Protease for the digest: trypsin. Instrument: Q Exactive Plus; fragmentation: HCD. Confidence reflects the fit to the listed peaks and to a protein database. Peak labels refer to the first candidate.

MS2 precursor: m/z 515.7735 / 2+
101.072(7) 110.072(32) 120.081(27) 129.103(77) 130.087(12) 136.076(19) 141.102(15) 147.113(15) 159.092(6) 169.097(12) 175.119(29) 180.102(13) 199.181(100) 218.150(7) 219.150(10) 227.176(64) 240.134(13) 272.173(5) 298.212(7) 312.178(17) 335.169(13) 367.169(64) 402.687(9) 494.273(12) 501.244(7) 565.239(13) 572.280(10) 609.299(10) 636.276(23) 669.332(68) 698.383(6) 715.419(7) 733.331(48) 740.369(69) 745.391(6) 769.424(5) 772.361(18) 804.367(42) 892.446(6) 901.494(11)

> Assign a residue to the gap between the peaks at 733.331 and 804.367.
Here the gap is 71.036, a match for alanine (A) with its residue mass of 71.037.

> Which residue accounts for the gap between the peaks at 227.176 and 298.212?
The residue mass of alanine (A) is 71.037, which matches the gap of 71.036.

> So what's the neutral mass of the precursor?
1029.532 Da; that is (m/z − 1.00728) times 2.

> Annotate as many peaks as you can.
175.12 is y1, 565.24 is y4, 636.28 is y5, 733.33 is y6, 367.17 is y6(2+), 804.37 is y7, 402.69 is y7(2+), 227.18 is b2, 298.21 is b3, 501.24 is y4-64, 572.28 is y5-64, 669.33 is y6-64, 335.17 is y6-64(2+), 740.37 is y7-64, 199.18 is a2, 141.10 is int(AP-28), 169.10 is int(AP), 240.13 is int(APA)

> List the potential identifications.
IIAPANM[+15.9949]ER
Confidence: very likely
Could also be: IIASHTM[+15.9949]NK - long shot
The fragments do not clearly separate these candidates.

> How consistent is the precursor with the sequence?
The deviation from the calculated m/z of 515.7711 is +4.6 ppm.

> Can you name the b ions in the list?
b2 and b3.

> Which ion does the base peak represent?
m/z 199.181 corresponds to a2, i.e. the first 2 residues (II), charge 1+, minus CO.